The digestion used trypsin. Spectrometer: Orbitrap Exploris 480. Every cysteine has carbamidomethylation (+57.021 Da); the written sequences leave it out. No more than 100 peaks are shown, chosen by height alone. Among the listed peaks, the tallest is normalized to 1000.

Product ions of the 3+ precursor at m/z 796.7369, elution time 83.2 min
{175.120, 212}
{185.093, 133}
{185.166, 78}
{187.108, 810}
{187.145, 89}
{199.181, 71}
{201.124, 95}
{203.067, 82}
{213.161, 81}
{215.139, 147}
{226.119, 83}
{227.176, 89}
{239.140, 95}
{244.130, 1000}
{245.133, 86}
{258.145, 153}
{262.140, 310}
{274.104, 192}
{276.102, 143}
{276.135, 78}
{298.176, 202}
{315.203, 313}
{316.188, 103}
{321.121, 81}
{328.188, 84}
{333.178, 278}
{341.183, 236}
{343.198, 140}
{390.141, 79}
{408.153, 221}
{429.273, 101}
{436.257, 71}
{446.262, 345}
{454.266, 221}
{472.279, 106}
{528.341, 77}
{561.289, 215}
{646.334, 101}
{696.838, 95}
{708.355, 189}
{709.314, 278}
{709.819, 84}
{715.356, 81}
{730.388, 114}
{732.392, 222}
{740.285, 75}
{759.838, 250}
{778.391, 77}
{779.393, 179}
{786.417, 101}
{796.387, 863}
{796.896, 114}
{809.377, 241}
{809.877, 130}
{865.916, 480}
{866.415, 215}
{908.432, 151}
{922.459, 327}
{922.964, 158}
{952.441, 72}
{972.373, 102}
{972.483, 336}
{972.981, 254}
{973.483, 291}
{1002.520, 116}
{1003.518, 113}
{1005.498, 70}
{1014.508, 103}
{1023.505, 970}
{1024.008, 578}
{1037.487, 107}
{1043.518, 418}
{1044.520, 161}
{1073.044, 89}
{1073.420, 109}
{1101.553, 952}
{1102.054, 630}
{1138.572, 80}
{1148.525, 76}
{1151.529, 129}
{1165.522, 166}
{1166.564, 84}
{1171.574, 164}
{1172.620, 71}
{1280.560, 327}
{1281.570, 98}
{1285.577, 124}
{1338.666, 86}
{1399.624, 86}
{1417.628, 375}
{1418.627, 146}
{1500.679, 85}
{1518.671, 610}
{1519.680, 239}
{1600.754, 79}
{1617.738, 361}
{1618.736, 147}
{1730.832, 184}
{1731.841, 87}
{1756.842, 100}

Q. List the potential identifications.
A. SVGVTTIIVTHDQEEAFDLADK
How sure: 0.99
Competing matches: nothing close

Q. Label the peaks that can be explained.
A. 185.166: internal IV-CO | 187.108: b2+ | 187.145: internal TI-CO | 199.181: internal II-CO | 201.124: internal VT | 213.161: internal IV | 215.139: internal TI | 226.119: b3-H2O+ | 227.176: internal II | 244.130: b3+ | 245.133: b3+ isotope | 258.145: internal GVT | 262.140: y2+ | 298.176: internal TTI-H2O | 315.203: a4+ | 316.188: internal TTI | 333.178: y3+ | 343.198: b4+ | 429.273: internal TTII | 446.262: y4+ | 561.289: y5+ | 708.355: y6+ | 709.314: y12++ | 709.819: y12++ isotope | 759.838: y13++ | 779.393: y7+ | 809.377: y14++ | 809.877: y14++ isotope | 865.916: y15++ | 866.415: y15++ isotope | 908.432: y8+ | 922.459: y16++ | 922.964: y16++ isotope | 1014.508: y18-H2O++ | 1023.505: y18++ | 1024.008: y18++ isotope | 1037.487: y9+ | 1073.044: y19++ | 1101.553: y20++ | 1102.054: y20++ isotope | 1148.525: y10-NH3+ | 1280.560: y11+ | 1281.570: y11+ isotope | 1399.624: y12-H2O+ | 1417.628: y12+ | 1418.627: y12+ isotope | 1500.679: y13-H2O+ | 1518.671: y13+ | 1519.680: y13+ isotope | 1617.738: y14+ | 1618.736: y14+ isotope | 1730.832: y15+ | 1731.841: y15+ isotope

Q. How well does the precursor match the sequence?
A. The mass error is +1.4 ppm, as the calculated m/z is 796.7358.

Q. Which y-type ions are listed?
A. y2, y3, y4, y5, y6, y7, y8, y9, y11, y12, y13, y14, y15, y16, y18, y19 and y20.